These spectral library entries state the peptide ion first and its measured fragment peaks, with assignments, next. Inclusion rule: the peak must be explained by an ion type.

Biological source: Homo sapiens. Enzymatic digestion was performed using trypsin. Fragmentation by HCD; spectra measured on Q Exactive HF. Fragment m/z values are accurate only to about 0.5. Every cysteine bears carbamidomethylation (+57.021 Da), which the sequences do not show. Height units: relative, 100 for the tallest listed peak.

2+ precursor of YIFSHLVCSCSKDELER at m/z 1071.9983
Mz 175.15 Int 38 [y1]
Mz 249.19 Int 53 [a2]
Mz 277.27 Int 23 [b2]
Mz 304.21 Int 13 [y2]
Mz 546.33 Int 62 [y4]
Mz 547.31 Int 11 [y4 isotope]
Mz 630.35 Int 18 [b5-H2O]
Mz 648.30 Int 36 [b5]
Mz 661.32 Int 16 [y5]
Mz 748.48 Int 18 [y12++]
Mz 761.55 Int 26 [b6]
Mz 817.02 Int 13 [y13++]
Mz 876.55 Int 13 [y7]
Mz 1123.51 Int 25 [y9]
Mz 1283.58 Int 100 [y10]
Mz 1284.50 Int 13 [y10 isotope]
Mz 1365.61 Int 12 [y11-NH3]
Mz 1382.58 Int 77 [y11]
Mz 1383.77 Int 14 [y11 isotope]
Mz 1495.74 Int 19 [y12]
ID confidence: 99%